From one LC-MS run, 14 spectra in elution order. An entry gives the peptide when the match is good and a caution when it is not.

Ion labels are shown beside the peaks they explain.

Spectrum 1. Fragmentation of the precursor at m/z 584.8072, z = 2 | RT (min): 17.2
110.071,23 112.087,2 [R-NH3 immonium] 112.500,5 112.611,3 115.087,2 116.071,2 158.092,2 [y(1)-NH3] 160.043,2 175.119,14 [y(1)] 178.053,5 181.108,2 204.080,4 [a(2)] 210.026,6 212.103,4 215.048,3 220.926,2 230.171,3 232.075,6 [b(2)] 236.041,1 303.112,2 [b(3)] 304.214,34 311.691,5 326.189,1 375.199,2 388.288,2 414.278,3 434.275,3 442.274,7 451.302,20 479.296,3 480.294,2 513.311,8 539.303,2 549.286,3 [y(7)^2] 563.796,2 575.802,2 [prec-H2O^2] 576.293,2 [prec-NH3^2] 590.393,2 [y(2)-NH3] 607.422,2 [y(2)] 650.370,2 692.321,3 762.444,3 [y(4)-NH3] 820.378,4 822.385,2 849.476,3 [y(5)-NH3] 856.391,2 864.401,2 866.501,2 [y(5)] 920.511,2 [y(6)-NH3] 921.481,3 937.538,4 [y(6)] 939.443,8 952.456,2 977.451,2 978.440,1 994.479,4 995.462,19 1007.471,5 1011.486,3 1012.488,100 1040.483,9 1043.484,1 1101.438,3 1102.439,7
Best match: AC[+57.0215]ASGDK[+304.2071]R (confidence 80%)
Measured neutral mass: 1167.600 Da

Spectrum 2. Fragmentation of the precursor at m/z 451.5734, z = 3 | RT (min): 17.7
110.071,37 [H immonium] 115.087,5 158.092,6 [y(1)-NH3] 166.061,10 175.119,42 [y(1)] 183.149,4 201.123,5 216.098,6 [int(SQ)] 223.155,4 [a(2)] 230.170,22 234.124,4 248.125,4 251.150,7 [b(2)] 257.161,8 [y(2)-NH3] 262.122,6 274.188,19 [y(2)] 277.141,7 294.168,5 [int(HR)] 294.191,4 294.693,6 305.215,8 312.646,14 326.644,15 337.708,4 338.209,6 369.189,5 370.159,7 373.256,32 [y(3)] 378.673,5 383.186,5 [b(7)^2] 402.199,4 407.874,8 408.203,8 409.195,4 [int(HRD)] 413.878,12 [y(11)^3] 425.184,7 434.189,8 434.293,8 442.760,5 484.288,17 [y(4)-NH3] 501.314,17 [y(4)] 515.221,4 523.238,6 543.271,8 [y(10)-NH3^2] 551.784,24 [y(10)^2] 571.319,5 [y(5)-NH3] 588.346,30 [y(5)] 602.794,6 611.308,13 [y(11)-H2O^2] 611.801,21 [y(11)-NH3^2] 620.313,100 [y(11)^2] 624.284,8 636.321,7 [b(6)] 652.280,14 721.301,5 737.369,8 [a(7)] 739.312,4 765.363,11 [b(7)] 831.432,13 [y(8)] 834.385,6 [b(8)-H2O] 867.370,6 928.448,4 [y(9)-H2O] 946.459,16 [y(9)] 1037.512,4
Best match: IHRDGGESQVVR (confidence 99%)
Chemical formula: C55H93N21O19
Bond coverage: 10 of 11
Source protein: Low-density lipoprotein receptor-related protein 2 (Lrp2, A2ARV4)
Residues: 2262-2273
Measured neutral mass: 1351.698 Da

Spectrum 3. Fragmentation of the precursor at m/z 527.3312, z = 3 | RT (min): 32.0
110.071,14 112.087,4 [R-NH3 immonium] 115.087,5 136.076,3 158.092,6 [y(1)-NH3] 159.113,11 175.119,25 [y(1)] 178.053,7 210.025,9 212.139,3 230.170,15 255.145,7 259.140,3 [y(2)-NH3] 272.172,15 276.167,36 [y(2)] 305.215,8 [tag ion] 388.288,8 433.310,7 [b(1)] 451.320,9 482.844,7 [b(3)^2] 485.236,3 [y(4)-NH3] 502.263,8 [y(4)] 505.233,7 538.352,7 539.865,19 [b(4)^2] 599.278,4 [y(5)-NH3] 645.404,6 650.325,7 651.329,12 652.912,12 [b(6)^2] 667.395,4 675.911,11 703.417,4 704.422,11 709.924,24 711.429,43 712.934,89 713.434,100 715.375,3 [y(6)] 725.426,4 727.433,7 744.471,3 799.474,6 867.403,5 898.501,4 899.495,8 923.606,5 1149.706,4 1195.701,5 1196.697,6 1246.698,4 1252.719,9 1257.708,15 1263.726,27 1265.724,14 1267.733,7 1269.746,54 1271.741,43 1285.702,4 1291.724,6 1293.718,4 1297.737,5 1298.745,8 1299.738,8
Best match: [+304.2071]-KK[+304.2071]VNPETR (confidence 75%)
Measured neutral mass: 1578.972 Da

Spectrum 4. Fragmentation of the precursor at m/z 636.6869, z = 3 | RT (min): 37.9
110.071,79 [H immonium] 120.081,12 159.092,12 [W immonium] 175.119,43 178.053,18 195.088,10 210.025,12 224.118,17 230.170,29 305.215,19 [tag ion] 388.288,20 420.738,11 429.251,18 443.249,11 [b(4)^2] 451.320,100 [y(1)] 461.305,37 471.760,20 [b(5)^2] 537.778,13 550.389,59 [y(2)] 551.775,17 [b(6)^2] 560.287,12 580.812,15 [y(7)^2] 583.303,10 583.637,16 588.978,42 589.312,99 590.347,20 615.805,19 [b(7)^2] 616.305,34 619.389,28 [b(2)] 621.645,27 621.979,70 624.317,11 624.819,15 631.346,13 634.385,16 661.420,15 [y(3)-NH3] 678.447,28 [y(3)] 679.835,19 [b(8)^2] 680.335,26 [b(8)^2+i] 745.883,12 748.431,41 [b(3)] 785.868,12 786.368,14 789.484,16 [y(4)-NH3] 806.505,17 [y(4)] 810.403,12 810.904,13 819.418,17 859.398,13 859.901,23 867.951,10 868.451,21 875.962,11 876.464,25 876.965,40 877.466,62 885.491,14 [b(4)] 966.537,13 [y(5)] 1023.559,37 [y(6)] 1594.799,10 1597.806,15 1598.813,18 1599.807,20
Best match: WK[+304.2071]EHGC[+57.0215]QQVK[+304.2071] (confidence 98%)
Chemical formula: C72[13C]14H136N20[15N]4O22S
Bond coverage: 8 of 9
Source protein: Protein-glutamine gamma-glutamyltransferase 2 (Tgm2, P21981)
Residues: 264-273
Measured neutral mass: 1907.039 Da

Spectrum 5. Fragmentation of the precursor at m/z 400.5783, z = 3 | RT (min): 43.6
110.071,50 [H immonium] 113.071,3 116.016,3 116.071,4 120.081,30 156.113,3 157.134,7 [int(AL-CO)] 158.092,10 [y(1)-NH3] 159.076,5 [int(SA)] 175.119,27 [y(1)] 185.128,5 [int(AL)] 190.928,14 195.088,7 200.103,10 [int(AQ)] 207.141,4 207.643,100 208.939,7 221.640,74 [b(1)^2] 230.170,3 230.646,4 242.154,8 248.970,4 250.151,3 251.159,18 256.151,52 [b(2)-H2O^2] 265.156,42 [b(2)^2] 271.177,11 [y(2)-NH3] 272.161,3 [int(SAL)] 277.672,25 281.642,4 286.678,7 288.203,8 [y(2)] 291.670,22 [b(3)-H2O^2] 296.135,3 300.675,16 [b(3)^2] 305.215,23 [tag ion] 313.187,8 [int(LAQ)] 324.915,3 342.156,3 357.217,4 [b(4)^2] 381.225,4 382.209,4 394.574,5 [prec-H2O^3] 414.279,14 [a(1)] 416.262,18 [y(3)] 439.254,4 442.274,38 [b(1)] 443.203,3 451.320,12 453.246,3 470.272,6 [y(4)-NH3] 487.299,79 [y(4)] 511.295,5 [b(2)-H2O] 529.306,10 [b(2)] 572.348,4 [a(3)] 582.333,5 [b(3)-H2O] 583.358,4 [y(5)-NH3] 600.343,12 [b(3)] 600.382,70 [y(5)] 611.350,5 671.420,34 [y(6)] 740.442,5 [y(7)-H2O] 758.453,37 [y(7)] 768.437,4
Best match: [+304.2071]-HSALAQLR (confidence 99%)
Chemical formula: C46[13C]7H91N15[15N]2O14
Bond coverage: 7 of 7
Source protein: 2-amino-3-ketobutyrate coenzyme A ligase, mitochondrial (Gcat, O88986)
Residues: 18-25
Measured neutral mass: 1198.713 Da
Peptide ends: one end was not made by the enzyme

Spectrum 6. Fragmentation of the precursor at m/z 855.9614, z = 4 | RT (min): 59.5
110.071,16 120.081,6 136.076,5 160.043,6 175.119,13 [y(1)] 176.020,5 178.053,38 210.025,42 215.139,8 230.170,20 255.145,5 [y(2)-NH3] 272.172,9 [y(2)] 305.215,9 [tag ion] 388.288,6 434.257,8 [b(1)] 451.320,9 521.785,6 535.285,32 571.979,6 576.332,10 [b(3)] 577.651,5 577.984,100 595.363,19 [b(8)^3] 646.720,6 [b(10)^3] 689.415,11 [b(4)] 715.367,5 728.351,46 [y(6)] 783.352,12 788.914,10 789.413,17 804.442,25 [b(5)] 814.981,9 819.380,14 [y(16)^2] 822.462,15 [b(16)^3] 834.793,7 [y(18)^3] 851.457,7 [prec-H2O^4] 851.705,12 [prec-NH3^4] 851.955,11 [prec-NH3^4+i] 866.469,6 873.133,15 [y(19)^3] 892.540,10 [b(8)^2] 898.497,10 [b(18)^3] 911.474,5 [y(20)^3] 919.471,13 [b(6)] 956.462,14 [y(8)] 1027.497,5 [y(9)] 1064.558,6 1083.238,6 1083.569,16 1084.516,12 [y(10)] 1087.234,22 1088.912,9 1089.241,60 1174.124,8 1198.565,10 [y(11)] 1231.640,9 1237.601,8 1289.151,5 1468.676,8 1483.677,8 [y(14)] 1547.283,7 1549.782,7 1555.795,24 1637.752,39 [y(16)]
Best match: [+304.2071]-EAALN[+0.9840]DK[+304.2071]K[+304.2071]PGPGMNGAVEPC[+57.0215]AQPR (confidence 99%)
Chemical formula: C128[13C]21H245N35[15N]6O45S2
Bond coverage: 14 of 23
Source protein: Na(+)/H(+) exchange regulatory cofactor NHE-RF3 (Pdzk1, Q9JIL4)
Residues: 111-134
Measured neutral mass: 3419.816 Da

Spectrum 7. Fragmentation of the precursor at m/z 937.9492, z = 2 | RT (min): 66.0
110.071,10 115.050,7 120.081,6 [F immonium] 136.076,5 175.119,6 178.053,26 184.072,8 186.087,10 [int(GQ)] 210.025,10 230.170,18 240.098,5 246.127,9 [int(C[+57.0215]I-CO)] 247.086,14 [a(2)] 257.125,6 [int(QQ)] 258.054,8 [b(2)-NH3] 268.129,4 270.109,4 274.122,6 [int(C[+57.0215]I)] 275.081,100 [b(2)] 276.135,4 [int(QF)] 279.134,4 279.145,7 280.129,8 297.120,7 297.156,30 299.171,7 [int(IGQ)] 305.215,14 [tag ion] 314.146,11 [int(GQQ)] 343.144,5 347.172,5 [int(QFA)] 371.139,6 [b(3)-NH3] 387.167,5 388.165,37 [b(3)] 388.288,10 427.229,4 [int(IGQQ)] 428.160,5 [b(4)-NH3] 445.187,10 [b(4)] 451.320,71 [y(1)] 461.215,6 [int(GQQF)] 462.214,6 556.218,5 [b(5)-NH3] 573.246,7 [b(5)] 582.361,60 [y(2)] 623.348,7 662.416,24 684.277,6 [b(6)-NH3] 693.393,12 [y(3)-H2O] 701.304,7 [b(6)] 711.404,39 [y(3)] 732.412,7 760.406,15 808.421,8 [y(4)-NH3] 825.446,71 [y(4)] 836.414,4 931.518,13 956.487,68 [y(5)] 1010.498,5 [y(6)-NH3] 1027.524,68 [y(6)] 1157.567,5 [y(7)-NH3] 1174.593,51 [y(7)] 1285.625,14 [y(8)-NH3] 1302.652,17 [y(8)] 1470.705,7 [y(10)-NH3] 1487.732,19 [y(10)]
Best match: NC[+57.0215]IGQQFAMNEMK[+304.2071] (confidence 99%)
Chemical formula: C72[13C]7H128N20[15N]2O24S3
Bond coverage: 11 of 12
Source protein: Cytochrome P450 4B1 (Cyp4b1, Q64462)
Residues: 452-464
Measured neutral mass: 1873.884 Da

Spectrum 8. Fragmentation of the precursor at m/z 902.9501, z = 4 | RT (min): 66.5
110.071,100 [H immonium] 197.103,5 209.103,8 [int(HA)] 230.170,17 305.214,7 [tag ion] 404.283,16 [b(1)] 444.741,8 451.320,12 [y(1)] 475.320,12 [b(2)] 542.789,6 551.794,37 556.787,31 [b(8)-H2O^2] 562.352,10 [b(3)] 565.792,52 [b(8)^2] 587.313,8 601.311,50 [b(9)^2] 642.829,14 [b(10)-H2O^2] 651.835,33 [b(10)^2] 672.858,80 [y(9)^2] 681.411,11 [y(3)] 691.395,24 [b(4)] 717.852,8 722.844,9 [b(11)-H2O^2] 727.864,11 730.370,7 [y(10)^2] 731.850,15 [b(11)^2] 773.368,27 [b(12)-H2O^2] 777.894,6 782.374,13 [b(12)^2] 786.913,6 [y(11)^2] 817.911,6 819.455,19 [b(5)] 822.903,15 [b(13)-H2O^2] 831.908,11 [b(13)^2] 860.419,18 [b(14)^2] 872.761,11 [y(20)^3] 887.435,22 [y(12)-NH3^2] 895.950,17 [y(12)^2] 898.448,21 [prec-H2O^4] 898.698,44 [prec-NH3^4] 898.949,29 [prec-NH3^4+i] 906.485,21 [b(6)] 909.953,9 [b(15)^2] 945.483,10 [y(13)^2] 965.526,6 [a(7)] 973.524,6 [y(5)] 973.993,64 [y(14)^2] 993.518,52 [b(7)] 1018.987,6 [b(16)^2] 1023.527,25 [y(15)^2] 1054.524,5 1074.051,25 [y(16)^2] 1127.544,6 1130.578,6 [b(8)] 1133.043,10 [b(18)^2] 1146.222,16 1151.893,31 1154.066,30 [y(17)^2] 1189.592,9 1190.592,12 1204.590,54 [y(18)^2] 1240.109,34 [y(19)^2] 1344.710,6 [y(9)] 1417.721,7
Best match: [+304.2071]-VASEQSSHATC[+57.0215]TVGVW[+31.9898]IDAGSRYETEK[+304.2071] (confidence 90%)
Chemical formula: C141[13C]14H244N38[15N]4O54S
Bond coverage: 21 of 26
Source protein: Cytochrome b-c1 complex subunit 1, mitochondrial (Uqcrc1, Q9CZ13)
Residues: 59-85
Measured neutral mass: 3607.771 Da

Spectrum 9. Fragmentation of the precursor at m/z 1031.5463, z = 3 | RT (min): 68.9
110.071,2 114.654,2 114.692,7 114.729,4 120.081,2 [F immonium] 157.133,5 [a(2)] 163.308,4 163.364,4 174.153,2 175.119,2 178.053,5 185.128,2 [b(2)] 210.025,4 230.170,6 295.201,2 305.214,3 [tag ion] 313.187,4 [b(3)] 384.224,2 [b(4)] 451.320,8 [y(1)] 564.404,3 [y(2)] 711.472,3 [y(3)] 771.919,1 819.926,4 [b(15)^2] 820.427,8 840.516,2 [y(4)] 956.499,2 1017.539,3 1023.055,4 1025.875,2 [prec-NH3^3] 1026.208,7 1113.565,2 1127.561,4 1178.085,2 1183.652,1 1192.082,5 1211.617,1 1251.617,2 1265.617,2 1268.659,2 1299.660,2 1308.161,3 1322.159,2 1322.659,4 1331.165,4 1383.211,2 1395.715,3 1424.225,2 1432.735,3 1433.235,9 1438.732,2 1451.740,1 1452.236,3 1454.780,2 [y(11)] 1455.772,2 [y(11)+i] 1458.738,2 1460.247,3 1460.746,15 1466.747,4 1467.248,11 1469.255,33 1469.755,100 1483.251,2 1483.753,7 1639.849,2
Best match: ALQASALNAWRGQRDNAGAATEEFIK[+304.2071] (confidence 90%)
Chemical formula: C128[13C]7H215N39[15N]2O42
Bond coverage: 8 of 25
Source protein: Fructose-bisphosphate aldolase C (Aldoc, P05063)
Residues: 305-330
Measured neutral mass: 3091.617 Da

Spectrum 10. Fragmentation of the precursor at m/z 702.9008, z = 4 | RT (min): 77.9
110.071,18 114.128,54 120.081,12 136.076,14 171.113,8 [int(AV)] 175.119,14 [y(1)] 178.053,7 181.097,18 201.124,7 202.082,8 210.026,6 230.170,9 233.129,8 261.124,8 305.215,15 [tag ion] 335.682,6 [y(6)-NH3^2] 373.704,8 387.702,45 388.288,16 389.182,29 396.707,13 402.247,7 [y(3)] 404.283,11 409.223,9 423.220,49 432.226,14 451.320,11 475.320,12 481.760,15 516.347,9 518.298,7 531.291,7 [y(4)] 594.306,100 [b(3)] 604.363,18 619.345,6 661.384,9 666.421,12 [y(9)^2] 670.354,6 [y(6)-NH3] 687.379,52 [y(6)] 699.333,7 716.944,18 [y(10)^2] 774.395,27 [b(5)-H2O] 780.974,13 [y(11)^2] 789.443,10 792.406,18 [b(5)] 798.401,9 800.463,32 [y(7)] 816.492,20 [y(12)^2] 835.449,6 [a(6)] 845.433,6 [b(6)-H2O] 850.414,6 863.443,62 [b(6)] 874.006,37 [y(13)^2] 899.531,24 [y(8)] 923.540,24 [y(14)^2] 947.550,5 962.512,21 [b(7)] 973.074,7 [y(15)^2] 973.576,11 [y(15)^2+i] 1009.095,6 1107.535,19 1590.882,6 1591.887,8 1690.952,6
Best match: [+304.2071]-SSDPTAVVDAQTK[+304.2071]VIGVENLR via the M+1 peak (confidence 99%)
Chemical formula: C109[13C]14H209N29[15N]4O40
Bond coverage: 15 of 20
Source protein: Choline dehydrogenase, mitochondrial (Chdh, Q8BJ64)
Residues: 523-543
Measured neutral mass: 2807.574 Da (M+1 peak)

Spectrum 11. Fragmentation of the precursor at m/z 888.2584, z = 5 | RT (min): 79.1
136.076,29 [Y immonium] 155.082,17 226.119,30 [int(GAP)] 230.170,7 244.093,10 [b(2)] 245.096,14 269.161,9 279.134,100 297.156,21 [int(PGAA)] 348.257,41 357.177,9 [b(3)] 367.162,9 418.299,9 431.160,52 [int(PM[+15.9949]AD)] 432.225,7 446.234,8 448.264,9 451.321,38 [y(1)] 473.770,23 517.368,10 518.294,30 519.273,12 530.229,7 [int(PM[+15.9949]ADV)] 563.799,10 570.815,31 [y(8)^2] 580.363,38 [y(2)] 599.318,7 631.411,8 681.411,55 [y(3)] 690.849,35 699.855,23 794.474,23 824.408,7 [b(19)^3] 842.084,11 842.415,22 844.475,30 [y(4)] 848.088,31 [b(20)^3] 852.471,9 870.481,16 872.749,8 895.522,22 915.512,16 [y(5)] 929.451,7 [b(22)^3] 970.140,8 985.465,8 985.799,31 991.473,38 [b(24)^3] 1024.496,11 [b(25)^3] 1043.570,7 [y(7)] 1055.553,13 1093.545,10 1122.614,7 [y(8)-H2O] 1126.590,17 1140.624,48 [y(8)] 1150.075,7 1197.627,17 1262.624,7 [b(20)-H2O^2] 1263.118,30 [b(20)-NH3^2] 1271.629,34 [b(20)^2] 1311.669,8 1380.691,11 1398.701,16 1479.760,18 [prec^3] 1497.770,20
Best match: QDLPK[+304.2071]DC[+57.0215]FIVYQGHHGDVGAPM[+15.9949]ADVILPGAAYTEK[+304.2071] (confidence 80%); else QDLPK[+304.2071]DC[+57.0215]FIVYQGHHGDVGAP[+15.9949]MADVILPGAAYTEK[+304.2071] (confidence 5%)
Source protein: NADH-ubiquinone oxidoreductase 75 kDa subunit, mitochondrial (Ndufs1, Q91VD9)
Residues: 558-592
Measured neutral mass: 4436.256 Da

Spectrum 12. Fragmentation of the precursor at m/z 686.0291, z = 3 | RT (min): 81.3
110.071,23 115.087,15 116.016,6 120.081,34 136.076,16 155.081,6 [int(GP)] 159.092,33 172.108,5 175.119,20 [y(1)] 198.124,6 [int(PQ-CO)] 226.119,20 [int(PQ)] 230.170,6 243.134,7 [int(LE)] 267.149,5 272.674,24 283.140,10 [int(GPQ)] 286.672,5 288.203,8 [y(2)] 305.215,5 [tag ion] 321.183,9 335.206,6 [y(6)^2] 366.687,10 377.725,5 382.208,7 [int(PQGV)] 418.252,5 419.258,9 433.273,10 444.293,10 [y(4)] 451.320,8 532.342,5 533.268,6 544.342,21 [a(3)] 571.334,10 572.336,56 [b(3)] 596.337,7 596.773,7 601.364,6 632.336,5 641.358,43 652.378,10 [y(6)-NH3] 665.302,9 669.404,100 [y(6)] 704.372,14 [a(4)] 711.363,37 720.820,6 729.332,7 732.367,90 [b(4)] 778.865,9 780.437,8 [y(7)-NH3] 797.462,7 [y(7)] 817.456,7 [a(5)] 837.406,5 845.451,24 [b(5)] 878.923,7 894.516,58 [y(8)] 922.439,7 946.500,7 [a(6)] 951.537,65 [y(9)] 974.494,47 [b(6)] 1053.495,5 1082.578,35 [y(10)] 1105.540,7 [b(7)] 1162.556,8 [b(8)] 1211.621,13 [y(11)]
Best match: [+304.2071]-N[-17.0265]GIC[+57.0215]LEMGPQPQGVLR (confidence 40%)
Measured neutral mass: 2055.065 Da

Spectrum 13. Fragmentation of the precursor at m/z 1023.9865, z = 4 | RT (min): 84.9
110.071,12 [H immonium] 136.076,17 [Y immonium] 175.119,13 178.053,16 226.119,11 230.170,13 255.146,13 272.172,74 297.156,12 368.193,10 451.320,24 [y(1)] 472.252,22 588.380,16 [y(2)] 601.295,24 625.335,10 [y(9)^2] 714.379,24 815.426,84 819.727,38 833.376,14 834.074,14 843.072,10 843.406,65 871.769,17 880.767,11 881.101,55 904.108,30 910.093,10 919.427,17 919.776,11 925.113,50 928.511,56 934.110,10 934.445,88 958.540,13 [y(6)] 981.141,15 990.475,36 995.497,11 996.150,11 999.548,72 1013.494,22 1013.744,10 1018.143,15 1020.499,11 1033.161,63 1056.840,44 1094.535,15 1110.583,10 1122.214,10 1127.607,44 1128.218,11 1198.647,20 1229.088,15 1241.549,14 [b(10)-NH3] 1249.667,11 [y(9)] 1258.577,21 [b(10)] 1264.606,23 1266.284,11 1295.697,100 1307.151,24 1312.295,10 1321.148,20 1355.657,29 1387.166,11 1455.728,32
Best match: QGWERPGWFNPQETAQVLDYDYYGAYGNQAHK[+304.2071] (confidence 60%)
Measured neutral mass: 4091.917 Da

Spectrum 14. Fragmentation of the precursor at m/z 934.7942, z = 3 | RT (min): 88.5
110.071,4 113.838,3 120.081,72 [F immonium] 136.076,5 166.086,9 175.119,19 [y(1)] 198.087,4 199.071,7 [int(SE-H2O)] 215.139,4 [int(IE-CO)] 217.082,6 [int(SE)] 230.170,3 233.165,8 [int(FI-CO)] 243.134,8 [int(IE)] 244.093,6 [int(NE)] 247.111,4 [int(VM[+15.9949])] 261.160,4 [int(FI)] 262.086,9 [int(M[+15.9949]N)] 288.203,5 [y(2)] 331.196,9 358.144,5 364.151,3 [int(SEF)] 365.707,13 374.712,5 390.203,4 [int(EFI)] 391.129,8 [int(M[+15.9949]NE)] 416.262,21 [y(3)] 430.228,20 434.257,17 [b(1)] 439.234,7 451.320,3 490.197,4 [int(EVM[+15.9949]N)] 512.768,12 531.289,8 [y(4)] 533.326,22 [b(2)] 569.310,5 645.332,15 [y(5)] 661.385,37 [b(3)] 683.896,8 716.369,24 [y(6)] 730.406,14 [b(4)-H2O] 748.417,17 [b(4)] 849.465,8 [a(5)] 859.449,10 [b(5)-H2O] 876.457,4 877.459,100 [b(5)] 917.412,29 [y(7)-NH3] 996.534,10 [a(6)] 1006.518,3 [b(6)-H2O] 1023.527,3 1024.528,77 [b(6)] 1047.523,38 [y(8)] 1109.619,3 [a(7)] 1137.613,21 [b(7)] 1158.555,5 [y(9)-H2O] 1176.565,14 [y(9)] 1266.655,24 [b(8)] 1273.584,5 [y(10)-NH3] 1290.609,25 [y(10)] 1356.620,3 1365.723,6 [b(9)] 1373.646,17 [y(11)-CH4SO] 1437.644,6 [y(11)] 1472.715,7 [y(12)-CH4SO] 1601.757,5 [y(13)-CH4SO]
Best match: [+304.2071]-EVQSEFIEVM[+15.9949]NEIW[+31.9898]ANDQIR (confidence 90%)
Chemical formula: C115[13C]7H189N29[15N]2O42S
Bond coverage: 18 of 19
Source protein: Trifunctional enzyme subunit alpha, mitochondrial (Hadha, Q8BMS1)
Residues: 67-86
Measured neutral mass: 2801.361 Da

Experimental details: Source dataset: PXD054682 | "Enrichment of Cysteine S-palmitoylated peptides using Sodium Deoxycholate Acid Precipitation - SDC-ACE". The study's record names Acyrthosiphon pisum and Mus musculus. Carbonate membrane enrichment, NEM blocking of free cysteines, Lys-C/trypsin digestion, TMTpro labelling, SDC acid precipitation, DTT de-palmitoylation and iodoacetamide alkylation, high-pH RP fractionation into 20 fractions; nanoLC C18, Orbitrap Exploris 480, HCD. Sample details: material: tissue membrane protein fraction (pooled TMT mix of six tissues); tmt channels: kidney, heart, brain, liver, brown adipose tissue, white adipose tissue (2 replicates each), tissue mixture; extract: SDC-ACE enriched de-palmitoylated peptides; method: TMTpro labelling, high pH RP fractionation, Orbitrap Exploris 480, HCD; fraction: high pH fraction 05. Peptides were produced with trypsin as the protease. The fragmentation method was HCD.